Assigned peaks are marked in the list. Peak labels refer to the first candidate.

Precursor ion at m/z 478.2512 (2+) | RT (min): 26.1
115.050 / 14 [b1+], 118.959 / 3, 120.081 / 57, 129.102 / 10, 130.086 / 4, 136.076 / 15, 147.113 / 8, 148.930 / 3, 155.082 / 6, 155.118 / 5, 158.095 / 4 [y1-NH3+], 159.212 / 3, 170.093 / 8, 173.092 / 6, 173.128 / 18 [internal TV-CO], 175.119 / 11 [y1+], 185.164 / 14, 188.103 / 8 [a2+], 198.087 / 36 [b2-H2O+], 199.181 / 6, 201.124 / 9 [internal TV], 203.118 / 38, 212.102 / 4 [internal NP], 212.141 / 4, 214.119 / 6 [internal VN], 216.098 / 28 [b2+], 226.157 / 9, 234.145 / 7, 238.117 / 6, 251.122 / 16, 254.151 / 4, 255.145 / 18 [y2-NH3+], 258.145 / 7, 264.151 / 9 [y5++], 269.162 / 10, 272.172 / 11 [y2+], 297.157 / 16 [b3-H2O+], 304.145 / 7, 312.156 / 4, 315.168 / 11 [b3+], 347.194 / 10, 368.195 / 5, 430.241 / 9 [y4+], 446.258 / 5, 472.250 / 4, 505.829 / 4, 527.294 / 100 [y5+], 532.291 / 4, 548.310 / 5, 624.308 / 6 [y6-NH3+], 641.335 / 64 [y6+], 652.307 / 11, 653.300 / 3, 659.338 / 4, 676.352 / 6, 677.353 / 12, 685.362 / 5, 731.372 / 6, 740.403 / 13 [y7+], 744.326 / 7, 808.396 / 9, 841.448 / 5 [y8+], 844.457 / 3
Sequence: [+43.0058]-ATVNPSAPR
Reliability: fairly high, 90%
PTMs: carbamylation on the N-terminus
Calculated mass: 954.4883 Da
Error: -0.5 ppm
Share of listed intensity explained: 53%
Taxon: Homo sapiens
Observed mass: 954.488 Da

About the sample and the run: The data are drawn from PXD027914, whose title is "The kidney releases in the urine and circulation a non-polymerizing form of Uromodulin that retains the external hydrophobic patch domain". The sample comes from Homo sapiens. Experimental condition: material: urine; method: Orbitrap Exploris 480, FAIMS 3 compensation voltages, 180 min gradient. Proteins were subjected to digestion with trypsin. Fragmentation was done with HCD.